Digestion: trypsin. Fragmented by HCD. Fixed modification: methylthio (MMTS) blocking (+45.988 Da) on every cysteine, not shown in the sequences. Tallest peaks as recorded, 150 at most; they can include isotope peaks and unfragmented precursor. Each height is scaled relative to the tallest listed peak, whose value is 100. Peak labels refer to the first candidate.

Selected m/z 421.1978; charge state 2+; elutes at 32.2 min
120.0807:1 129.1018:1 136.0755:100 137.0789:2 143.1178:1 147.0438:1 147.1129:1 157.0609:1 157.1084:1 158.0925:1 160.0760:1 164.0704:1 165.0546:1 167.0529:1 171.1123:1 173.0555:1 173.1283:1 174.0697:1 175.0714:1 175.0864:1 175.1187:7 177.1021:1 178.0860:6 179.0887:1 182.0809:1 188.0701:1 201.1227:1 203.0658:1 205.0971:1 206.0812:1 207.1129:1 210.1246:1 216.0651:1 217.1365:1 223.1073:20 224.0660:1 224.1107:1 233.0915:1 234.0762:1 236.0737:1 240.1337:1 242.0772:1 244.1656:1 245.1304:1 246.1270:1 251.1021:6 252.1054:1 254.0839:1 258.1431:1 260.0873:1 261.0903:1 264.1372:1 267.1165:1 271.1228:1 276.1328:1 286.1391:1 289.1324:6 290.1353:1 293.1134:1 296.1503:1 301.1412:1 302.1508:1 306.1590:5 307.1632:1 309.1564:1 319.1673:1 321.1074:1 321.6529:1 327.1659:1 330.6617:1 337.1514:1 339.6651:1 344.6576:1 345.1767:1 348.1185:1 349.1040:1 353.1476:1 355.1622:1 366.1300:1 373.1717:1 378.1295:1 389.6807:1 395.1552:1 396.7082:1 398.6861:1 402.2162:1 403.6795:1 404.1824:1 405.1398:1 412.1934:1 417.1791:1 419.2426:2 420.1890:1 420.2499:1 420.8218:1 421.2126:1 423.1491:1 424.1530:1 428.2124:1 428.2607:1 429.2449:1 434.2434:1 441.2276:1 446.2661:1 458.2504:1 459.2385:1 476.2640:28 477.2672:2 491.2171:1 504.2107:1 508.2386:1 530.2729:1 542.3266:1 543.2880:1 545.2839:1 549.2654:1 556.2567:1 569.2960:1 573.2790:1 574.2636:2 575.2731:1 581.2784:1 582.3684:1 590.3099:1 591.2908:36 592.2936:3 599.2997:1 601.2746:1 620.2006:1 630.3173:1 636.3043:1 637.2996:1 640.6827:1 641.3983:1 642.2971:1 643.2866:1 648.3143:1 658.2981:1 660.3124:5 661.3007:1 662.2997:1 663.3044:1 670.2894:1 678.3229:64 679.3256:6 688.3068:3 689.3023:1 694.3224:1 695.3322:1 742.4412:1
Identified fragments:
imm(Y)	136.0755
imm(Y)+i	137.0789
internal GI-CO	143.1178
y1-H2O	157.1084
y1-NH3	158.0925
internal GI	171.1123
internal N[+0.9840]G	173.0555
internal SN[+0.9840]-CO	175.0714
y1	175.1187
internal SN[+0.9840]	203.0658
internal IM-CO	217.1365
a2	223.1073
a2+i	224.1107
b2-H2O	233.0915
internal SN[+0.9840]G-H2O	242.0772
internal IM	245.1304
b2	251.1021
b2+i	252.1054
internal SN[+0.9840]G	260.0873
internal SN[+0.9840]G+i	261.0903
internal N[+0.9840]GI	286.1391
y2-NH3	289.1324
y2-NH3+i	290.1353
y5²⁺	296.1503
internal GIM	302.1508
y2	306.1590
y2+i	307.1632
y6-H2O²⁺	330.6617
y6²⁺	339.6651
b3-H2O	348.1185
b3-NH3	349.1040
b3	366.1300
internal SN[+0.9840]GI	373.1717
a4	395.1552
y3-NH3	402.2162
b4-H2O	405.1398
parent-H2O²⁺	412.1934
internal N[+0.9840]GIM	417.1791
y3	419.2426
y3+i	420.2499
b4	423.1491
b4+i	424.1530
y4-H2O	458.2504
y4-NH3	459.2385
y4	476.2640
y4+i	477.2672
y5-NH3	574.2636
y5	591.2908
y5+i	592.2936
y6-H2O	660.3124
y6-NH3	661.3007
y6-NH3+i	662.2997
y6-NH3+2i	663.3044
y6	678.3229
y6+i	679.3256
Best candidate: YSN[+0.9840]GIMR
Probability correct: 0.99
PTMs: deamidation on N3
Formula: C35H56N10O12S
Intensity explained: 89%
Bonds covered: 6 of 6
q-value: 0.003
Measured neutral mass: 840.381 Da
Order taken from the database: none